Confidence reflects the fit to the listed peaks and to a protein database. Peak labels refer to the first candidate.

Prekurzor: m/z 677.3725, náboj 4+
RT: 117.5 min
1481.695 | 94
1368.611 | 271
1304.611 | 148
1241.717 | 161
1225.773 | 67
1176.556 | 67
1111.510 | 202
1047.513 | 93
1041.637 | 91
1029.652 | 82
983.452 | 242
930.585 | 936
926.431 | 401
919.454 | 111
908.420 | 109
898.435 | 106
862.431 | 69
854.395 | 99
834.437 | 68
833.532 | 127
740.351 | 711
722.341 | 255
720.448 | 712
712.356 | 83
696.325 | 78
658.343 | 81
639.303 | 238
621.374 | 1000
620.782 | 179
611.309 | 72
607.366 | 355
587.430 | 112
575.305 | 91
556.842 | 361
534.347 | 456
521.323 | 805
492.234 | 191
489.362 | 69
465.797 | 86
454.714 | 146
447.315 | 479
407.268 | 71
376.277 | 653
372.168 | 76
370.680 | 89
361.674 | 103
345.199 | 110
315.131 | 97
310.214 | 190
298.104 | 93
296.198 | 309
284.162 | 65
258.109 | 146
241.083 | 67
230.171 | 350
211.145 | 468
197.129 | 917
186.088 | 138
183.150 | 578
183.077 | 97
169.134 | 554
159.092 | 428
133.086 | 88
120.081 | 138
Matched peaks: 120.081 is imm(F), 159.092 is imm(W), 169.134 is internal PV-CO, 183.150 is internal IP-CO, 186.088 is internal GQ, 197.129 is internal PV, 211.145 is internal IP, 230.171 is intact tag, 258.109 is internal QE, 296.198 is internal PVV, 310.214 is internal IPV, 315.131 is internal GQE, 345.199 is b1, 372.168 is internal WGQ, 376.277 is y1, 447.315 is y2, 465.797 is y7^2+, 492.234 is b2, 534.347 is y3, 575.305 is b3-CH4SO, 611.309 is a3, 621.374 is y4, 639.303 is b3, 712.356 is a4, 720.448 is y5, 722.341 is b4-H2O, 740.351 is b4, 833.532 is y6, 862.431 is b5-CH4SO, 898.435 is a5, 908.420 is b5-H2O, 919.454 is b6-CH4SO, 926.431 is b5, 930.585 is y7, 983.452 is b6, 1029.652 is y8, 1047.513 is b7-CH4SO, 1111.510 is b7, 1176.556 is b8-CH4SO, 1225.773 is y10, 1304.611 is b10-CH4SO, 1368.611 is b10, 1481.695 is b11
Candidate: (+229.16)-DM(+15.99)FTWGQEAGIPVVPIVSSAK(+229.16), probability 99%
Mods: a TMT 6/10/11-plex tag on the N-terminus, oxidation on M2 and a TMT 6/10/11-plex tag on K21
Chemical formula: C118[13C]8H198N26[15N]2O35S
Theoretical neutral mass: 2705.4504 Da
Precursor mass error: +3.9 ppm
Explained intensity: 79%
Taxon: Desulfitobacterium hafniense
Precursor neutral mass: 2705.461 Da

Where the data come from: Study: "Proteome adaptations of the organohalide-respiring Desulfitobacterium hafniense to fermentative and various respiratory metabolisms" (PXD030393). The material is from Desulfitobacterium hafniense DCB-2. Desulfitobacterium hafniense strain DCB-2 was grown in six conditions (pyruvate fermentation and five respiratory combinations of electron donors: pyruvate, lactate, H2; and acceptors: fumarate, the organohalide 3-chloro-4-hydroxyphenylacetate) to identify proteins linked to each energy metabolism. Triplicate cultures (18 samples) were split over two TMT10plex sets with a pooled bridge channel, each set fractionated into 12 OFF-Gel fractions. Experimental condition: strain: DCB-2; material: cells; extract: OFF-Gel peptide fraction; fraction: 01. Protease for the digest: trypsin. The mass spectrometer used was Orbitrap Fusion Lumos, with HCD as the fragmentation method.